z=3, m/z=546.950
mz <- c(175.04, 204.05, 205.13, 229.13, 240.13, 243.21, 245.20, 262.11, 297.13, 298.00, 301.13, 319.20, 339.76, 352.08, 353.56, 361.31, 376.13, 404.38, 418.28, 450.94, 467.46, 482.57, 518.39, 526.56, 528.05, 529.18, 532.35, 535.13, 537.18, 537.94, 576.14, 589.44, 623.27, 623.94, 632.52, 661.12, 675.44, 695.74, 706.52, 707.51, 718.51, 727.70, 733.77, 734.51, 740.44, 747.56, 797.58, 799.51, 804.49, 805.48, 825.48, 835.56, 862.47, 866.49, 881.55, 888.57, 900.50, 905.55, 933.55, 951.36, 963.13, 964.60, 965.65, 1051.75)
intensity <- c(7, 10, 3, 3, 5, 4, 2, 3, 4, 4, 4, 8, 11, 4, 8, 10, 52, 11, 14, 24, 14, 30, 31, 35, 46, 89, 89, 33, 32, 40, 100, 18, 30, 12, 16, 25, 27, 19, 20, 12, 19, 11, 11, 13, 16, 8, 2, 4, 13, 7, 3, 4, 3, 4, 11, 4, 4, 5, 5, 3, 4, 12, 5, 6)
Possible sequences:
1. LGHADLVEEVSLGDGK [99%]
Monoisotopic mass: 1637.8261 Da | Matched intensity: 44% | Backbone bonds with an ion: 8 of 15 | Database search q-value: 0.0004 | Neutral mass: 1637.828 Da | Order not shown by the fragments: L1-V7, G15-K16
Interpreted peaks:
* 204.05 = y2
* 245.20 = y5^2
* 301.13 = y3-H2O
* 319.20 = y3
* 361.31 = b4-H2O
* 376.13 = y4
* 418.28 = b8^2
* 467.46 = y9^2
* 532.35 = b10^2
* 576.14 = b11^2 or y6
* 589.44 = b6-H2O
* 632.52 = b12^2
* 661.12 = b13^2
* 675.44 = y7
* 706.52 = b7
* 718.51 = b14^2
* 804.49 = y8
* 805.48 = y8 isotope
* 835.56 = b8
* 933.55 = y9
* 964.60 = b9
* 965.65 = b9 isotope

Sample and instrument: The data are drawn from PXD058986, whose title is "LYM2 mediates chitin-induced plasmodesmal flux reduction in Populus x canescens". The sample was sourced from Populus tremula x Populus alba. The proteins were cleaved with trypsin. Measured on LTQ Orbitrap Velos. MS2 resolution: low (0.5 m/z tolerance).